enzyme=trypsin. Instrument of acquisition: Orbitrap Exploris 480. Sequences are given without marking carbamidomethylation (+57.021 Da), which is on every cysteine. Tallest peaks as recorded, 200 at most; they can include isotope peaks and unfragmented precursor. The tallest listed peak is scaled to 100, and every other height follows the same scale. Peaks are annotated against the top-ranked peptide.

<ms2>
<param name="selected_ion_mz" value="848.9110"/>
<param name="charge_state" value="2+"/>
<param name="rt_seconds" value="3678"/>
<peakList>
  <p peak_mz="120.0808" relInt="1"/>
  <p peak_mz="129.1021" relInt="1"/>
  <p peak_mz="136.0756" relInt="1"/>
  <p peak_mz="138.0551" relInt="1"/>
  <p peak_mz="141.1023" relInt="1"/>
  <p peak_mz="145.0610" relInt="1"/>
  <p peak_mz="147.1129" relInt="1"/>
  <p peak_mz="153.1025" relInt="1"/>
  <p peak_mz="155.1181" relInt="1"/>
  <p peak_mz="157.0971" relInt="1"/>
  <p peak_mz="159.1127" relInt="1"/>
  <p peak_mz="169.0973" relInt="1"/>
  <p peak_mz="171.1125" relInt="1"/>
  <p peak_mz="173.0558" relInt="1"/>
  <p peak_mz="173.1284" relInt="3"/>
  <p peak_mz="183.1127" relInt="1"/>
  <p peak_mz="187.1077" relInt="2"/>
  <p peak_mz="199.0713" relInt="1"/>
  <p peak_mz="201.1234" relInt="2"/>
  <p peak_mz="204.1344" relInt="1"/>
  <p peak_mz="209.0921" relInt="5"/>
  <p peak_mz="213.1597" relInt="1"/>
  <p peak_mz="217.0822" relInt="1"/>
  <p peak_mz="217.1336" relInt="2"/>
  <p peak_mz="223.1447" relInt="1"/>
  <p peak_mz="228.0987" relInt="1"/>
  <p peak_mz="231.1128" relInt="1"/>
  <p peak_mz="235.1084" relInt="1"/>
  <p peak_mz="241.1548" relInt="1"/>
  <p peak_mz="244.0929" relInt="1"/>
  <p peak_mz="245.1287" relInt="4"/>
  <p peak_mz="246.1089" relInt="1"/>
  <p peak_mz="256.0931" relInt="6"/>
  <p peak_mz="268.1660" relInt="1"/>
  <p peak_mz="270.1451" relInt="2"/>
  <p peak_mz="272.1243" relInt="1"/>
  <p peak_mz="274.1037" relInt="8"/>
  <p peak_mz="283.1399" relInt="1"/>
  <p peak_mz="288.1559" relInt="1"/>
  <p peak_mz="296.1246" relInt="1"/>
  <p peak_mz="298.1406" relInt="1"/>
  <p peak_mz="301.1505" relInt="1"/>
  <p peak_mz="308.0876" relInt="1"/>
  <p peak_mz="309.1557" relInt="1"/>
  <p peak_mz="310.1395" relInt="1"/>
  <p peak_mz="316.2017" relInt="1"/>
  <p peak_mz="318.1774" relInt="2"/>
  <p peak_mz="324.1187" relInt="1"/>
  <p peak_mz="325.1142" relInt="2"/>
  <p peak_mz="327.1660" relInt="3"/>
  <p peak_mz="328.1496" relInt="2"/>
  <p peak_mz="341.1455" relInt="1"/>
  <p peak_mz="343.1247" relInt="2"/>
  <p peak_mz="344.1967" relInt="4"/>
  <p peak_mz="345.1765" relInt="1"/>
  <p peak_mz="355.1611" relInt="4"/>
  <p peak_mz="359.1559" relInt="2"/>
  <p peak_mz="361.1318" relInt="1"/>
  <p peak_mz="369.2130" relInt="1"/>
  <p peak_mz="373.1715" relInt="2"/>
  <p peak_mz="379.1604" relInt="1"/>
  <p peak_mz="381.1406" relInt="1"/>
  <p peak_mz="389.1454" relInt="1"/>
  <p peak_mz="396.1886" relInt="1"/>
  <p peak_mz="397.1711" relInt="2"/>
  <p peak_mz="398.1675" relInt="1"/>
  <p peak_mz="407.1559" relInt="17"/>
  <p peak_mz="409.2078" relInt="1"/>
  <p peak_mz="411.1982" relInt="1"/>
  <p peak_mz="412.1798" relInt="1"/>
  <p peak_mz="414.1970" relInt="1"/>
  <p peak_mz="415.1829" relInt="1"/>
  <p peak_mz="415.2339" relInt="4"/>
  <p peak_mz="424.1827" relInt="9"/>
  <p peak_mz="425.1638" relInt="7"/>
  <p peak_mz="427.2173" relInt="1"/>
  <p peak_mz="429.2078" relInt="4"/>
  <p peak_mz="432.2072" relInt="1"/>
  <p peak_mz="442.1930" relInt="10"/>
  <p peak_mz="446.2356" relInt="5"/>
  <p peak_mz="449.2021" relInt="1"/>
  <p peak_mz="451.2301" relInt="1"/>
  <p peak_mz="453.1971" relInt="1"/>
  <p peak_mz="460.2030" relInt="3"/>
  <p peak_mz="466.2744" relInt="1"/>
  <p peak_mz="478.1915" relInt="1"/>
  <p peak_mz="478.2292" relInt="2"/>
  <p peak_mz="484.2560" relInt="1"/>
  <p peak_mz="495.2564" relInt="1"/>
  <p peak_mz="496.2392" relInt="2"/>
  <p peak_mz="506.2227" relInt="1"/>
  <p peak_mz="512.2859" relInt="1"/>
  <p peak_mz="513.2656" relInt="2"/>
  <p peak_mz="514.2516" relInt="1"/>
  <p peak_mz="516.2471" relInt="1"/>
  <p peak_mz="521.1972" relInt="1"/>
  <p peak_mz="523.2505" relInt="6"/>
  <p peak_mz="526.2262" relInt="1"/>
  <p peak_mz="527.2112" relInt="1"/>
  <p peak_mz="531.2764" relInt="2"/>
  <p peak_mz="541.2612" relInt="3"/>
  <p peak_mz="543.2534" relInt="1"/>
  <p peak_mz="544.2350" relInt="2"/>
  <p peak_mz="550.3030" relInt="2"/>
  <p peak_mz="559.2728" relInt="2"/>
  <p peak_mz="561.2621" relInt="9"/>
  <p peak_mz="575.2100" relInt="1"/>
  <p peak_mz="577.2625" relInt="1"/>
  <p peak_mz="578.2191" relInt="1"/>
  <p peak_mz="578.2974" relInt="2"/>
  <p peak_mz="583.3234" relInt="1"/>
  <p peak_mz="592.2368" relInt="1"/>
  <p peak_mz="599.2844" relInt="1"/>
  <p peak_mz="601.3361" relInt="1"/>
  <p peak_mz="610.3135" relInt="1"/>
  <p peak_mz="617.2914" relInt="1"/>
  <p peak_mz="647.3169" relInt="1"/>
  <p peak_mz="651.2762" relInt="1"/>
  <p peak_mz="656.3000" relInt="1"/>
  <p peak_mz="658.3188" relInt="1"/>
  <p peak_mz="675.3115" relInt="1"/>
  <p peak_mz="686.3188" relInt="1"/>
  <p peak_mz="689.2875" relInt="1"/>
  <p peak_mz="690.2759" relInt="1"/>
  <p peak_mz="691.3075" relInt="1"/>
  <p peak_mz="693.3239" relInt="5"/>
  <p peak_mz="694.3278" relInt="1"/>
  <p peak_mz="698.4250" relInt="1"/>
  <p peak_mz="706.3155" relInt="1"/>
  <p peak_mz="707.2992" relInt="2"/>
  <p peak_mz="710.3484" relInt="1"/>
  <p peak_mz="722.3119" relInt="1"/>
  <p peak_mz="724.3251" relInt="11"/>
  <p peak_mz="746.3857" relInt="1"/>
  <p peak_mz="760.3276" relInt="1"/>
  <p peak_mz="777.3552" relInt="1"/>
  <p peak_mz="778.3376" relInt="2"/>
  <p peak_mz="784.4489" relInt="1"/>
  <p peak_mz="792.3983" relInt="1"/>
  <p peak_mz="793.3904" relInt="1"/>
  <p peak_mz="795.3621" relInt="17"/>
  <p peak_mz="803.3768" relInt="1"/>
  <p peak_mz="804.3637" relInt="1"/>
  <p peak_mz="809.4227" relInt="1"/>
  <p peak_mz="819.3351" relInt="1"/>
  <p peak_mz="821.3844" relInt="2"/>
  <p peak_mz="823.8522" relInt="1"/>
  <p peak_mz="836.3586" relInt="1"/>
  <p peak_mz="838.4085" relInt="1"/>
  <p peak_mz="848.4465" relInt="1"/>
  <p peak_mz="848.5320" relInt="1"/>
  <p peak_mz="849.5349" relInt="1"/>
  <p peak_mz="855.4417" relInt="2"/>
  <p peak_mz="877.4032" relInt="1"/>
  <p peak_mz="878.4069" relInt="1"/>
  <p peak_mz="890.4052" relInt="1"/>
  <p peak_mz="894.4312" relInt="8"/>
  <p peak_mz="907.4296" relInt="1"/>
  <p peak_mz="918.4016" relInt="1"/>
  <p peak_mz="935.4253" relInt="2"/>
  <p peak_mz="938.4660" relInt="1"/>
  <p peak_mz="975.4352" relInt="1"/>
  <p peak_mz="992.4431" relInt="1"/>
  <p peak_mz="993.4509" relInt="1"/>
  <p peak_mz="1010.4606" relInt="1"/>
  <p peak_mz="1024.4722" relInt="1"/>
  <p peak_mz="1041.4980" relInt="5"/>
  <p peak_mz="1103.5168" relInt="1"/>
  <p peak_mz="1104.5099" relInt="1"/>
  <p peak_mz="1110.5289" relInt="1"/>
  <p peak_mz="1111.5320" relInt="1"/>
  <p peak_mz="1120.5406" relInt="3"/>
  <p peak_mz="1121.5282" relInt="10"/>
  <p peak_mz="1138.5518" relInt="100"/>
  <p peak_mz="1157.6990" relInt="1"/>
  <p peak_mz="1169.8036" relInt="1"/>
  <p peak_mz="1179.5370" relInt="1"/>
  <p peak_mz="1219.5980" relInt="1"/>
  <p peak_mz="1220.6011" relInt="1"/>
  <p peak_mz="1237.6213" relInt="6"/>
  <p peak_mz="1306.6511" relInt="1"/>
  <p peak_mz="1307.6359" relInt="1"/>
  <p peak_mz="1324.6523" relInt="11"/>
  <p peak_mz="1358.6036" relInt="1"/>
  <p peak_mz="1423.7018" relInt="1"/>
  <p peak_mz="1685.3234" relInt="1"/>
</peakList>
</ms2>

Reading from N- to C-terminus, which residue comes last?
Lysine [K].

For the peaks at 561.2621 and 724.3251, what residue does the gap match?
Measured gap 163.0630 versus residue mass 163.0633: a match to tyrosine (Y).

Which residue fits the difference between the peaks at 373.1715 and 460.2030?
Gap 87.0315: serine (S), residue mass 87.0320.

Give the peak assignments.
120.0808: immonium F; 129.1021: y(1)-H2O+; 136.0756: immonium Y; 145.0610: a(2)+; 147.1129: y(1)+; 171.1125: VA internal; 173.0558: b(2)+; 173.1284: TV-CO internal; 183.1127: TV-H2O internal; 187.1077: y(2)-NH3+; 199.0713: DT-H2O internal; 201.1234: TV internal; 204.1344: y(2)+; 217.0822: DT internal; 217.1336: PF-CO internal; 235.1084: AY internal; 244.0929: DQ internal; 245.1287: PF internal; 246.1089: a(3)+; 256.0931: b(3)-H2O+; 270.1451: TVS-H2O internal; 274.1037: b(3)+; 288.1559: TVS internal; 301.1505: y(3)-NH3+; 318.1774: y(3)+; 344.1967: VPF internal; 345.1765: a(4)+; 355.1611: b(4)-H2O+; 373.1715: b(4)+; 407.1559: YDQ internal; 415.2339: PFVA internal; 429.2078: y(4)-NH3+; 432.2072: a(5)+; 442.1930: b(5)-H2O+; 446.2356: y(4)+; 449.2021: VAYD internal; 460.2030: b(5)+; 478.1915: AYDQ internal; 521.1972: YDQN internal; 531.2764: a(6)+; 541.2612: b(6)-H2O+; 543.2534: y(5)-H2O+; 544.2350: y(5)-NH3+; 559.2728: b(6)+; 561.2621: y(5)+; 578.2974: PFVAY internal; 610.3135: y(11)-H2O++; 693.3239: PFVAYD internal; 694.3278: PFVAYD internal M+1; 706.3155: y(6)-H2O+; 707.2992: y(6)-NH3+; 724.3251: y(6)+; 777.3552: y(7)-H2O+; 778.3376: y(7)-NH3+; 795.3621: y(7)+; 877.4032: y(8)-NH3+; 878.4069: y(8)-NH3+ M+1; 894.4312: y(8)+; 1024.4722: y(9)-NH3+; 1041.4980: y(9)+; 1120.5406: y(10)-H2O+; 1121.5282: y(10)-NH3+; 1138.5518: y(10)+; 1237.6213: y(11)+; 1306.6511: y(12)-H2O+; 1307.6359: y(12)-NH3+; 1324.6523: y(12)+

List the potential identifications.
GDTVSVPFVAYDQNGK
Confidence: high